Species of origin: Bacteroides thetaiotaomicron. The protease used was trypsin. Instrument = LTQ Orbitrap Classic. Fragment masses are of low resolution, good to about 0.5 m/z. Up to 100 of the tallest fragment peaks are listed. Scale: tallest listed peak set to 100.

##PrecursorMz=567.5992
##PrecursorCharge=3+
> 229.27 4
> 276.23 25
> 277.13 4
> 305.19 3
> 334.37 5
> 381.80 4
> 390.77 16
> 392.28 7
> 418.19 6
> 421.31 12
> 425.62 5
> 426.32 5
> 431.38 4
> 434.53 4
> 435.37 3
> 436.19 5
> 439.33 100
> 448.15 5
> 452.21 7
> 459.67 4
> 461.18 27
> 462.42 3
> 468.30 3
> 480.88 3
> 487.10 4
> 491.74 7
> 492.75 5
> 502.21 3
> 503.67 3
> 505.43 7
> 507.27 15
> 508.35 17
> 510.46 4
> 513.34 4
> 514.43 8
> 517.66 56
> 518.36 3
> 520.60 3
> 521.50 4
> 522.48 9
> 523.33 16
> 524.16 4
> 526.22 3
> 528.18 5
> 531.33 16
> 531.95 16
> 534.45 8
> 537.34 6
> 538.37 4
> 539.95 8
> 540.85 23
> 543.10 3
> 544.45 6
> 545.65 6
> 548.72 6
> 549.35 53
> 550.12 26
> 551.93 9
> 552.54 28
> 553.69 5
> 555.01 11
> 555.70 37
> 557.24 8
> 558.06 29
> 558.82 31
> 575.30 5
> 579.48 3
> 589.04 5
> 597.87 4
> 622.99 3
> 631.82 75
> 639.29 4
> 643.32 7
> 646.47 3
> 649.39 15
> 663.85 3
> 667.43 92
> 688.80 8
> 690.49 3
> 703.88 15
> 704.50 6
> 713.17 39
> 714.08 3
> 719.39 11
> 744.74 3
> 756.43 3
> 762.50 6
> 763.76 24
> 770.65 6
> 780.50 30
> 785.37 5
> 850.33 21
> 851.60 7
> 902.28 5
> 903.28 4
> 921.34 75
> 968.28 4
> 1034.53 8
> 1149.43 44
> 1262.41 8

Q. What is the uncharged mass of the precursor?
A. 1699.776 Da, calculated as (m/z − 1.00728) × 3.

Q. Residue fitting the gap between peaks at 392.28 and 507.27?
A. The gap comes to 114.99. The residue that fits is aspartate (D), residue mass 115.03.

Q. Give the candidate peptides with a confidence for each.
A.
1. IYDDPDMALDLYTR	99%

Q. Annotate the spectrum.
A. y3 (439.33); y5 (667.43); b11²⁺ (631.82); b8 (921.34); b9²⁺ (517.66); y9²⁺ (549.35); b10 (1149.43); y12²⁺ (713.17); y6 (780.50); y4 (552.54); b8²⁺ (461.18); y2 (276.23); b13²⁺ (763.76); b7 (850.33); y6²⁺ (390.77); y5-H2O (649.39); y12-H2O²⁺ (703.88); b4 (507.27); y3-H2O (421.31); b6 (719.39); y4-H2O (534.45); b9 (1034.53); b3 (392.28); y7 (851.60); y6-H2O (762.50); b10²⁺ (575.30); y4+i (553.69); y10²⁺ (597.87)